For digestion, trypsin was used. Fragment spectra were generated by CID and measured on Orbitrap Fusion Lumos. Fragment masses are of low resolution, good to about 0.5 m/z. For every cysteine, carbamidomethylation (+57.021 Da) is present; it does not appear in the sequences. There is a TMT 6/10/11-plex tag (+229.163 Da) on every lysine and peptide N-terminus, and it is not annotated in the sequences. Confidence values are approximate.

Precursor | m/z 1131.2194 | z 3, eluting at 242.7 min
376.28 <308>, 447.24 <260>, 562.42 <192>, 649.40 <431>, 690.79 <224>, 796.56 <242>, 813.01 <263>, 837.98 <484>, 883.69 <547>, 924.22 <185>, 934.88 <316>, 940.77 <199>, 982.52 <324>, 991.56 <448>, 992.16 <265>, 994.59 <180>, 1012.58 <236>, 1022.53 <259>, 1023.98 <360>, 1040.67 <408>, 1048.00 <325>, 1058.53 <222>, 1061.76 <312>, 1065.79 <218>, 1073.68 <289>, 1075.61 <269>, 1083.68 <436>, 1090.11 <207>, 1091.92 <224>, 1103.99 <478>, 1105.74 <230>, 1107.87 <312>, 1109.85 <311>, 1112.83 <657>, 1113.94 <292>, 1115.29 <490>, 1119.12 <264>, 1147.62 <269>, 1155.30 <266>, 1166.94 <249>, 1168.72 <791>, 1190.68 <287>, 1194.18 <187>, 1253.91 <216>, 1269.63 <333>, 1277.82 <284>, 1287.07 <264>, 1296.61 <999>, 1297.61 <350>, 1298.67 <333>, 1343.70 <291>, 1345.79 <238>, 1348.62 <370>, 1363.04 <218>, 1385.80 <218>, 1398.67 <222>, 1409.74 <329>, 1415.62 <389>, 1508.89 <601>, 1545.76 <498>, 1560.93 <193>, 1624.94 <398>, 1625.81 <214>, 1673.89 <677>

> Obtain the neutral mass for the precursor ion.
3390.636 Da, i.e. (m/z − 1.00728) × 3.

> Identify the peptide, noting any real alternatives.
TACQEYSVTEFQPLYYVAESFSDAK (secure)

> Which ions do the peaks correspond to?
376.28 (y1), 447.24 (y2), 562.42 (y3 or b3), 649.40 (y4), 796.56 (y5), 883.69 (y6), 924.22 (y14^2), 982.52 (b6), 994.59 (y7-H2O), 1012.58 (y7), 1023.98 (b15^2), 1065.79 (y8-H2O), 1083.68 (y8), 1105.74 (b16^2), 1112.83 (y17^2), 1155.30 (b17^2), 1168.72 (b8), 1190.68 (b18^2), 1269.63 (b9), 1287.07 (y20^2), 1345.79 (y10), 1398.67 (b10), 1415.62 (b22^2 or y22^2), 1508.89 (y11), 1545.76 (b11), 1673.89 (b12)

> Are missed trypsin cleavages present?
Missed cleavages: none.

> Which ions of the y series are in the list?
y1, y2, y4, y5, y6, y7, y8, y10, y11, y14, y17 and y20.

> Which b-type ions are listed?
b6, b8, b9, b10, b11, b12, b15, b16, b17 and b18.

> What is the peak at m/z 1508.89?
m/z: 1508.89 | Ion: y11 | Description: the last 11 residues (YYVAESFSDAK), charge 1+